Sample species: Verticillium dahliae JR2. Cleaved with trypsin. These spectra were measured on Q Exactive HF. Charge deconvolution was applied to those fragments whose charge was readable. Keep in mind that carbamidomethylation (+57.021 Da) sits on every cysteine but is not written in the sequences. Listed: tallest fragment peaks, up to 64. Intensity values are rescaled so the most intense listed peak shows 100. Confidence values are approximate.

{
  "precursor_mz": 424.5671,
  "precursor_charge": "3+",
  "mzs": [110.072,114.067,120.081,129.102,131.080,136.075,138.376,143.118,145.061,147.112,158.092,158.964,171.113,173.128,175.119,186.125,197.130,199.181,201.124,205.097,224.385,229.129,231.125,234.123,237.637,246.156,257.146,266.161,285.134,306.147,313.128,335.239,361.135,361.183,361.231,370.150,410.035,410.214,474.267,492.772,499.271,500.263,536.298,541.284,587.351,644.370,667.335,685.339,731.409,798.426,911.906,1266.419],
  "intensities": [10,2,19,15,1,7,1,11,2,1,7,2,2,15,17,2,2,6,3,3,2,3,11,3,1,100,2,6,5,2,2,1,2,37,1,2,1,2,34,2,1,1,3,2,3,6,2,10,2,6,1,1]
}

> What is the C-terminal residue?
It is arginine (R).

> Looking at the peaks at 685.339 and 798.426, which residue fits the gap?
Here the gap is 113.087, a match for leucine or isoleucine (L/I) with its residue mass of 113.084.

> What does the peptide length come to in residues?
It has 12 residues.

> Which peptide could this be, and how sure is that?
  KHFGASGLLDAR 99%

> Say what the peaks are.
mz,ion
110.072,imm H
120.081,imm F
143.118,int GL-CO
145.061,int SG
158.092,y1-NH3+
171.113,int GL
175.119,y1+
205.097,int FG
229.129,y2-NH3+
237.637,y4++
246.156,y2+
266.161,b2+
285.134,int HF
306.147,b6-NH3++
361.183,y3+
474.267,y4+
541.284,b5+
587.351,y5+
644.370,y6+
667.335,b7-H2O+
685.339,b7+
731.409,y7+
798.426,b8+

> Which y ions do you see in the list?
y1, y2, y3, y4, y5, y6 and y7.

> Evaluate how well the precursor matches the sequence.
The calculated m/z comes out at 424.5667, for an error of +1.0 ppm.

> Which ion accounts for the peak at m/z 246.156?
The peak at m/z 246.156 is the ion y2+, which here means the last 2 residues (AR), charge 1+.